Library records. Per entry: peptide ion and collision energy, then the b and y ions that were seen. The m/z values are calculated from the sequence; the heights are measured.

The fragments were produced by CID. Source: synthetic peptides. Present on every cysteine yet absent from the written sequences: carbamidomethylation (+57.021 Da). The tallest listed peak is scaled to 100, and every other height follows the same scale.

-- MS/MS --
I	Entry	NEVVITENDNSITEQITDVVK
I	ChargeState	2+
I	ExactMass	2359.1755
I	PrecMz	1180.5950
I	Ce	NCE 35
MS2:
343.161 (7) "b3"
345.250 (2) "y3"
442.230 (20) "b4"
460.277 (13) "y4"
555.314 (21) "b5"
561.324 (24) "y5"
573.324 (2) "y10 2+"
656.361 (12) "b6"
674.408 (30) "y6"
785.404 (17) "b7"
788.397 (2) "y14 2+"
802.467 (36) "y7"
852.918 (1) "y15 2+"
899.447 (5) "b8"
903.442 (8) "y16 2+"
931.509 (22) "y8"
959.984 (12) "y17 2+"
1009.518 (18) "y18 2+"
1014.474 (13) "b9"
1032.557 (100) "y9"
1128.517 (18) "b10"
1145.641 (40) "y10"
1215.549 (8) "b11"
1232.673 (25) "y11"
1328.633 (16) "b12"
1346.716 (32) "y12"
1429.681 (7) "b13"
1461.743 (20) "y13"
1558.723 (24) "b14"
1575.786 (57) "y14"
1686.782 (18) "b15"
1704.829 (24) "y15"
1799.866 (24) "b16"
1805.876 (52) "y16"
1900.913 (11) "b17"
1918.960 (40) "y17"

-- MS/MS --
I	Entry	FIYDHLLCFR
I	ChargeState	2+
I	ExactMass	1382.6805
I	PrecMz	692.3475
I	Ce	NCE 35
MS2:
261.160 (9) "b2"
322.187 (5) "y2"
423.226 (23) "y6 2+"
424.223 (3) "b3"
480.740 (7) "y7 2+"
482.218 (34) "y3"
539.250 (6) "b4"
562.271 (100) "y8 2+"
595.302 (52) "y4"
605.292 (1) "b9 2+"
618.813 (15) "y9 2+"
676.309 (15) "b5"
708.386 (37) "y5"
789.393 (29) "b6"
845.445 (46) "y6"
902.477 (20) "b7"
960.472 (32) "y7"
1062.508 (6) "b8"
1123.535 (54) "y8"
1209.576 (5) "b9"
1236.619 (1) "y9"

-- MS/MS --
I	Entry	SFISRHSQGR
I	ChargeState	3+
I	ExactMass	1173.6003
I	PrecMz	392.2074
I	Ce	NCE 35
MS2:
175.119 (1) "y1"
224.119 (1) "y4 2+"
232.140 (1) "y2"
235.108 (14) "b2"
292.649 (1) "y5 2+"
296.166 (1) "b5 2+"
348.192 (2) "b3"
360.199 (3) "y3"
364.696 (8) "b6 2+"
370.699 (12) "y6 2+"
408.212 (2) "b7 2+"
414.215 (33) "y7 2+"
435.224 (1) "b4"
447.231 (5) "y4"
470.757 (100) "y8 2+"
500.752 (1) "b9 2+"
544.291 (7) "y9 2+"
584.290 (1) "y5"
591.325 (1) "b5"
728.384 (1) "b6"
740.391 (1) "y6"
815.416 (1) "b7"

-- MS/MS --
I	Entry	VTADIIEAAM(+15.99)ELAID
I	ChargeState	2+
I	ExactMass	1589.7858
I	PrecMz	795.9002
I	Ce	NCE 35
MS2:
247.129 (13) "y2"
318.166 (7) "y3"
387.187 (3) "b4"
431.250 (3) "y4"
500.271 (13) "b5"
560.293 (6) "y5"
613.356 (34) "b6"
707.328 (44) "y6"
742.398 (36) "b7"
778.365 (73) "y7"
813.435 (15) "b8"
849.402 (27) "y8"
884.472 (28) "b9"
978.445 (54) "y9"
1031.508 (8) "b10"
1091.529 (19) "y10"
1160.550 (11) "b11"
1204.613 (1) "y11"
1273.634 (29) "b12"
1319.640 (1) "y12"
1344.672 (100) "b13"

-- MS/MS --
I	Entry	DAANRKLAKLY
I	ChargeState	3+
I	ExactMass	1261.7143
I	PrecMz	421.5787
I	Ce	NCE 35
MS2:
182.081 (19) "y1"
187.071 (17) "b2"
212.134 (1) "y3 2+"
247.652 (1) "y4 2+"
258.108 (2) "b3"
295.165 (6) "y2"
304.194 (6) "y5 2+"
368.242 (5) "y6 2+"
372.151 (1) "b4"
385.219 (10) "b7 2+"
423.260 (1) "y3"
446.292 (3) "y7 2+"
484.785 (18) "b9 2+"
494.297 (18) "y4"
503.314 (20) "y8 2+"
528.253 (2) "b5"
538.832 (100) "y9 2+"
541.327 (24) "b10 2+"
574.351 (8) "y10 2+"
607.381 (9) "y5"
656.347 (4) "b6"
735.476 (1) "y6"
769.432 (1) "b7"
840.469 (1) "b8"
968.564 (1) "b9"
1005.620 (1) "y8"
1081.648 (1) "b10"

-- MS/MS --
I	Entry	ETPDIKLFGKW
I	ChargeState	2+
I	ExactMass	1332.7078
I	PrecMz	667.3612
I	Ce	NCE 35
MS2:
205.097 (3) "y1"
231.098 (1) "b2"
328.150 (1) "b3"
333.192 (2) "y2"
342.682 (1) "b6 2+"
390.214 (4) "y3"
399.224 (1) "b7 2+"
443.177 (1) "b4"
446.276 (9) "y7 2+"
503.790 (1) "y8 2+"
537.282 (5) "y4"
552.316 (100) "y9 2+"
556.261 (5) "b5"
565.316 (5) "b10 2+"
602.840 (14) "y10 2+"
650.366 (6) "y5"
684.356 (1) "b6"
778.461 (8) "y6"
797.440 (2) "b7"
891.545 (10) "y7"
944.509 (3) "b8"
1001.530 (1) "b9"
1006.572 (1) "y8"
1103.625 (12) "y9"
1129.625 (5) "b10"
1204.672 (1) "y10"